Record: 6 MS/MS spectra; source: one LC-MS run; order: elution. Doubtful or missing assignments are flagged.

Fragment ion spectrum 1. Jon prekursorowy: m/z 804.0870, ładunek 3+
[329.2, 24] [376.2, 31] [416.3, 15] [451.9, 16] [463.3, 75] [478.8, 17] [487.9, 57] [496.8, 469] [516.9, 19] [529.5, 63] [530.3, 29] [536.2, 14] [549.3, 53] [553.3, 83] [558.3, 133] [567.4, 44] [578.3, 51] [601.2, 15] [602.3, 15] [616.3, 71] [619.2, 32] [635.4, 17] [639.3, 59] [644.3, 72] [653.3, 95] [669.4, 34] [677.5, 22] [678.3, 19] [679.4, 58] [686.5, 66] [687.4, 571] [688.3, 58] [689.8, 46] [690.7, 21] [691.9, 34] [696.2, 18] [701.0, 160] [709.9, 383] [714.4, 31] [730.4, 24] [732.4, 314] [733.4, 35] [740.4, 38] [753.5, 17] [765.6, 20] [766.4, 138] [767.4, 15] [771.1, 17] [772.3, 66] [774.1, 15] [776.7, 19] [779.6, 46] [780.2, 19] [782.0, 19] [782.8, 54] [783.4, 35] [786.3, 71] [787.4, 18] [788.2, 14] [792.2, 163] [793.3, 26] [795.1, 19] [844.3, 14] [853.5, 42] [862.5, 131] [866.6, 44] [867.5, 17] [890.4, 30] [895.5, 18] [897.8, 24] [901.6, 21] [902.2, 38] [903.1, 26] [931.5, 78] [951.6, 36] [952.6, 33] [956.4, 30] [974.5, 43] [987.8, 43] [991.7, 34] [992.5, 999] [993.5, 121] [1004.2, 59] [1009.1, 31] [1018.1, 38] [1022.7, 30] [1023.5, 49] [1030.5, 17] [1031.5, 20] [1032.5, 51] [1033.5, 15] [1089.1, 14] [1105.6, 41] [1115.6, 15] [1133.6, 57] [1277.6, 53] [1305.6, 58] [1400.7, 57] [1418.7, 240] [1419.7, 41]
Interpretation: (tmt)-VSLSAPM(ox)TTN(deam)GLPESTDSK(tmt)
Probability correct: 95%
Elemental formula: C96[13C]8H174N22[15N]2O38S
Mass error: +1.7 ppm
Backbone bonds with an ion: 14 of 18
Stretches of unproven order: S2-L3, P6-M7, N10-G11, P13-E14
Ion assignments: 376.2 [y1]; 463.3 [y2]; 578.3 [y3]; 679.4 [y4]; 766.4 [y5]; 992.5 [y7]; 496.8 [y7(2+)]; 1105.6 [y8]; 553.3 [y8(2+)]; 1277.6 [y10]; 639.3 [y10(2+)]; 689.8 [y11(2+)]; 740.4 [y12(2+)]; 862.5 [y14(2+)]; 329.2 [b1]; 529.5 [b3]; 616.3 [b4]; 687.4 [b5]; 931.5 [b7]; 1032.5 [b8]; 1133.6 [b9]; 567.4 [b9(2+)]; 1305.6 [b11]; 653.3 [b11(2+)]; 1418.7 [b12]; 709.9 [b12(2+)]; 1018.1 [b18(2+)]; 669.4 [b5-H2O]; 558.3 [b9-H2O(2+)]; 1400.7 [b12-H2O]; 701.0 [b12-H2O(2+)]; 530.3 [b3 13C]; 688.3 [b5 13C]; 767.4 [y5 13C]; 993.5 [y7 13C]; 1033.5 [b8 13C]; 1419.7 [b12 13C]

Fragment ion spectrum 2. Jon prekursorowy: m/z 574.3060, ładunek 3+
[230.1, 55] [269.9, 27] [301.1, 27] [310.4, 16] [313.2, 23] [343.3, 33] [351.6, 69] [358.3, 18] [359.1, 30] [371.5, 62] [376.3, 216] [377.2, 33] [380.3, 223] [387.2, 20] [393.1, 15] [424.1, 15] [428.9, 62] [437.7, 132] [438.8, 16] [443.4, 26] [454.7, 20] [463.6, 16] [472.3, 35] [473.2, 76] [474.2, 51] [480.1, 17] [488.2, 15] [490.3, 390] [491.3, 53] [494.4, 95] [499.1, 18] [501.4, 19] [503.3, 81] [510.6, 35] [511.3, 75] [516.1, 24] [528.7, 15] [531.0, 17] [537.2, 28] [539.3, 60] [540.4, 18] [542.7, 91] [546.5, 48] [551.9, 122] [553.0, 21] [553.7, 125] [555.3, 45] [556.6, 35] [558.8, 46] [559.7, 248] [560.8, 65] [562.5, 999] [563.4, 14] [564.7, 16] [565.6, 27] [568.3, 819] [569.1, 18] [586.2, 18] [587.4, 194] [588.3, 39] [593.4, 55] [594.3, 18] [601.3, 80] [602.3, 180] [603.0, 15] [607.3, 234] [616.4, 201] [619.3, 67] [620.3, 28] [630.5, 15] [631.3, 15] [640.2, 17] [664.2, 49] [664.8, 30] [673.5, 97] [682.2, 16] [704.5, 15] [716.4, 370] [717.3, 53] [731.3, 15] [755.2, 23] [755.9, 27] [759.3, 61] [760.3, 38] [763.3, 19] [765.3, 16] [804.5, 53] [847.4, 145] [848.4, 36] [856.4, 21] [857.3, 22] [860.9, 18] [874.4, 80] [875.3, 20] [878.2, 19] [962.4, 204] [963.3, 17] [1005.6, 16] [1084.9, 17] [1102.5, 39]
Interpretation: unknown

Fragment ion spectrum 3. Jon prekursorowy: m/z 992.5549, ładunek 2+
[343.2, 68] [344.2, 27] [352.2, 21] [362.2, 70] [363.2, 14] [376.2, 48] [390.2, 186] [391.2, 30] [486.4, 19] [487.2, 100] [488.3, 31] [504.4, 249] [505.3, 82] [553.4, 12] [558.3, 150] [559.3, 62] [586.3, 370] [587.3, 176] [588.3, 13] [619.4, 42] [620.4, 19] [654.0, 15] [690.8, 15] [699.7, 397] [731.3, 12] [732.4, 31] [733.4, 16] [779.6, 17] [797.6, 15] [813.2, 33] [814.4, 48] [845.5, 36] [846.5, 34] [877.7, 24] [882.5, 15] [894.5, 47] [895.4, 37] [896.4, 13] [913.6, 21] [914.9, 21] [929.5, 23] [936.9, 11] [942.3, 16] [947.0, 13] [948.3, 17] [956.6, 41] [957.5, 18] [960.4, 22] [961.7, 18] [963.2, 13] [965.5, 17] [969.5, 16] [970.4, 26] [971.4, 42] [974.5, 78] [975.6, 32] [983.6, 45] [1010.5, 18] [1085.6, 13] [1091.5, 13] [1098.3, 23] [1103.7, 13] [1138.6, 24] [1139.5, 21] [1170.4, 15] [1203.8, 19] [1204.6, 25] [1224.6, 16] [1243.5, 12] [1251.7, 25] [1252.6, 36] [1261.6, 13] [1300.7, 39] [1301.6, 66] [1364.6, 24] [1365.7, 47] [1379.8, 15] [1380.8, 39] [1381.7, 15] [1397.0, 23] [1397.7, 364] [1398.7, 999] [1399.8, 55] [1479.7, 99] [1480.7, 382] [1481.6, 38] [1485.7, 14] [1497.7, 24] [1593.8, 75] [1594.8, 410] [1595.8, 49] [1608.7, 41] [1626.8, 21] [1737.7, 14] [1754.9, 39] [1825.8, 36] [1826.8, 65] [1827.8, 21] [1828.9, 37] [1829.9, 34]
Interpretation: (tmt)-C(cam)PVPPTQ(deam)ELLDQK(tmt)
Probability correct: 60%
Runners-up: (tmt)-C(cam)PVPPTQELLDQK(tmt) selected as M+1 (confidence 30%)
Deamidation and a 13C precursor both add about 1 Da.
Ion assignments for the leading candidate: 376.2 [y1]; 504.4 [y2]; 619.4 [y3]; 732.4 [y4]; 845.5 [y5]; 974.5 [y6]; 1204.6 [y8]; 1301.6 [y9]; 1398.7 [y10]; 699.7 [y10(2+)]; 1497.7 [y11]; 1594.8 [y12]; 390.2 [b1]; 487.2 [b2]; 586.3 [b3]; 1010.5 [b7]; 1139.5 [b8]; 1252.6 [b9]; 1365.7 [b10]; 1480.7 [b11]; 1608.7 [b12]; 956.6 [y6-H2O]; 1380.8 [y10-H2O]; 1479.7 [y11-H2O]; 362.2 [a1]; 558.3 [a3]; 983.6 [p-H2O(2+)]; 391.2 [b1 13C]; 488.3 [b2 13C]; 505.3 [y2 13C]; 587.3 [b3 13C]; 620.4 [y3 13C]; 733.4 [y4 13C]; 975.6 [y6 13C]; 1399.8 [y10 13C]; 1481.6 [b11 13C]; 1595.8 [y12 13C]

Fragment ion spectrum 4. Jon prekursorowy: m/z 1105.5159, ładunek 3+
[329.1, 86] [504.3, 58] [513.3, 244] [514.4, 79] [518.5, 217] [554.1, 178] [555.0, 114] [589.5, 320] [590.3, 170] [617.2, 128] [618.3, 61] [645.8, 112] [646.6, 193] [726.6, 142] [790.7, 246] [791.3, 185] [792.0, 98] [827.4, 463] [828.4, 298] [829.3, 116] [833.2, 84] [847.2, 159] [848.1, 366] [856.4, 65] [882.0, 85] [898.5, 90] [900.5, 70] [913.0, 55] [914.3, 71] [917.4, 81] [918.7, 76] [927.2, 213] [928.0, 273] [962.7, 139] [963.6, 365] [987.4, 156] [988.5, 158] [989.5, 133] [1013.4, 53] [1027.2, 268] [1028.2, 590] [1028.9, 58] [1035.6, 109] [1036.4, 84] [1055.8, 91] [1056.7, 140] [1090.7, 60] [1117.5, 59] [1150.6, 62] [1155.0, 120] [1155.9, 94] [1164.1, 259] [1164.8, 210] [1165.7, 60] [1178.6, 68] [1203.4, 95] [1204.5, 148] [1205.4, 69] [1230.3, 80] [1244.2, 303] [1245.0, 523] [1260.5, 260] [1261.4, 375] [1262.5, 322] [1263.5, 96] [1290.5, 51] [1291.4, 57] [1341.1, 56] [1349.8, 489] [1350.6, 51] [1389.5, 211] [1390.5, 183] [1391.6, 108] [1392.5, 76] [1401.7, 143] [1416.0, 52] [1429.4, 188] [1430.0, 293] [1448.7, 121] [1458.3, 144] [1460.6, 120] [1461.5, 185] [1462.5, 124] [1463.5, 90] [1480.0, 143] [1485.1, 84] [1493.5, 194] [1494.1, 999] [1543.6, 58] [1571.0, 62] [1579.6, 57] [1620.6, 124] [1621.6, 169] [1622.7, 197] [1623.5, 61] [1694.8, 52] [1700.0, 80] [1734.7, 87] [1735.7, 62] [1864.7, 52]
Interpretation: (tmt)-AVLPC(cam)QHAALC(cam)ELC(cam)AEGSEC(cam)PIC(cam)QPGR selected as M+2
Probability correct: 90%
Elemental formula: C133[13C]4H223N40[15N]O44S5
Backbone bonds with an ion: 16 of 26
Stretches of unproven order: A1-L3, P4-Q6, C11-E12, S18-E19, P21-I22, C23-Q24, P25-R27
Ion assignments: 329.1 [y3]; 617.2 [y5]; 827.4 [y7]; 987.4 [y8]; 1203.4 [y10]; 1260.5 [y11]; 1389.5 [y12]; 1460.6 [y13]; 1620.6 [y14]; 513.3 [b3]; 898.5 [b6]; 1035.6 [b7]; 518.5 [b7(2+)]; 554.1 [b8(2+)]; 589.5 [b9(2+)]; 645.8 [b10(2+)]; 1579.6 [b12]; 790.7 [b12(2+)]; 847.2 [b13(2+)]; 927.2 [b14(2+)]; 962.7 [b15(2+)]; 1027.2 [b16(2+)]; 1055.8 [b17(2+)]; 514.4 [b3 13C]; 618.3 [y5 13C]; 828.4 [y7 13C]; 1036.4 [b7 13C]; 1390.5 [y12 13C]

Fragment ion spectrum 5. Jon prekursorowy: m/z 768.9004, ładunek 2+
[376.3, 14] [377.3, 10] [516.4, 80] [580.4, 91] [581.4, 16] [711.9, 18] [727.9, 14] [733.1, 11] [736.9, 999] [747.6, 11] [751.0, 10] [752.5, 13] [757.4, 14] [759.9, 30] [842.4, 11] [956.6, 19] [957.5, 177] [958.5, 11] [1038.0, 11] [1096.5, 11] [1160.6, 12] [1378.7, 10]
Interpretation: (tmt)-FGFGFGN(deam)GM(ox)K(tmt)
Probability correct: 99%
Elemental formula: C66[13C]8H107N13[15N]2O18S
Mass error: +0.9 ppm
Backbone bonds with an ion: 3 of 9
Stretches of unproven order: F1-G6, G8-M9
Ion assignments: 376.3 [y1]; 580.4 [y3]; 842.4 [b6]; 957.5 [b7]; 759.9 [p-H2O(2+)]; 958.5 [b7 13C]

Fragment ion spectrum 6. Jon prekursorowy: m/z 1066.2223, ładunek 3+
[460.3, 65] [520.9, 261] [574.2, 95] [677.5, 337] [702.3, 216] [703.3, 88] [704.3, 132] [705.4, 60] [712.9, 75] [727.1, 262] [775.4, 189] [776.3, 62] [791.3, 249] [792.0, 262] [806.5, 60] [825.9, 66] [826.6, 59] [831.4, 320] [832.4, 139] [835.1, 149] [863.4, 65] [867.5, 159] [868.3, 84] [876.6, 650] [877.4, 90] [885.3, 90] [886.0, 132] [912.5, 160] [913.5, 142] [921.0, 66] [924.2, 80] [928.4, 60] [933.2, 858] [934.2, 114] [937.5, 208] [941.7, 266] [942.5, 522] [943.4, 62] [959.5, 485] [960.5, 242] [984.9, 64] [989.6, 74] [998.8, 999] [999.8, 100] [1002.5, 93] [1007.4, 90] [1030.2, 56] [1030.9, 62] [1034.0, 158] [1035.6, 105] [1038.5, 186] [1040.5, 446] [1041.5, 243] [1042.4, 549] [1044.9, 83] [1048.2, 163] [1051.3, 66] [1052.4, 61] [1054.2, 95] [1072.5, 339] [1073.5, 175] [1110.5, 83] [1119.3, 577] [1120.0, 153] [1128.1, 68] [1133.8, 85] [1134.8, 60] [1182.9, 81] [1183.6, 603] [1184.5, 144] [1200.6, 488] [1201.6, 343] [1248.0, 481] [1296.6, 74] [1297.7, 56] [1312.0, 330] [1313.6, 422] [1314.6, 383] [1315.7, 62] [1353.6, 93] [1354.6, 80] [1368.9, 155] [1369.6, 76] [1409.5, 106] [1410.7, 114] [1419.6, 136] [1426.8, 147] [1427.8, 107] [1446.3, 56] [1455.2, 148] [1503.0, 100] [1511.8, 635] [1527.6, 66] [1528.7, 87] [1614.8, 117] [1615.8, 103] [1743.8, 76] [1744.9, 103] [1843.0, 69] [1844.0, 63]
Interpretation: (tmt)-ETIMAHQPTDVESTLLQLQ(deam)EQNTAIR
Probability correct: 45%
Runners-up: (tmt)-ETIMAHQPTDVESTLLQ(deam)LQEQNTAIR (confidence 15%); (tmt)-ETIMAHQPTDVESTLLQLQEQ(deam)NTAIR (confidence 10%); (tmt)-ETIMAHQ(deam)PTDVESTLLQLQEQNTAIR (confidence 5%)
Ion assignments for the leading candidate: 574.2 [y5]; 702.3 [y6]; 831.4 [y7]; 1528.7 [y13]; 1744.9 [y15]; 704.3 [b4]; 775.4 [b5]; 912.5 [b6]; 1040.5 [b7]; 520.9 [b7(2+)]; 1353.6 [b10]; 677.5 [b10(2+)]; 727.1 [b11(2+)]; 791.3 [b12(2+)]; 835.1 [b13(2+)]; 885.3 [b14(2+)]; 998.8 [b16(2+)]; 1119.3 [b18(2+)]; 1183.6 [b19(2+)]; 1248.0 [b20(2+)]; 1312.0 [b21(2+)]; 1455.2 [b24(2+)]; 1511.8 [b25(2+)]; 1296.6 [y11-H2O]; 876.6 [b14-H2O(2+)]; 933.2 [b15-H2O(2+)]; 989.6 [b16-H2O(2+)]; 1446.3 [b24-H2O(2+)]; 942.5 [b15(2+) or y8-H2O]; 1419.6 [y25(2+) or b23(2+)]; 703.3 [y6 13C]; 705.4 [b4 13C]; 776.3 [b5 13C]; 832.4 [y7 13C]; 1041.5 [b7 13C]; 1354.6 [b10 13C]

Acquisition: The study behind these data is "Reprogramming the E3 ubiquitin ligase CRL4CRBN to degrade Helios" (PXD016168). Sampled organism(s): Homo sapiens. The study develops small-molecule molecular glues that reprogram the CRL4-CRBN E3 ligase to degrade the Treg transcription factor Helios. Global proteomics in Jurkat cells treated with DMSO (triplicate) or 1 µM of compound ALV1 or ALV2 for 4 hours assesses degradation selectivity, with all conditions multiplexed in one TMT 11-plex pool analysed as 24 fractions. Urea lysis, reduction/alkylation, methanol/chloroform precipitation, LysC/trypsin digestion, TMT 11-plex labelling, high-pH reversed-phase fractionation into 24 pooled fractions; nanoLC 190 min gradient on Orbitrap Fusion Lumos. Proteins were cut into peptides with trypsin. Recorded with CID fragmentation (instrument: Orbitrap Fusion Lumos). Fragment m/z values are accurate only to about 0.5.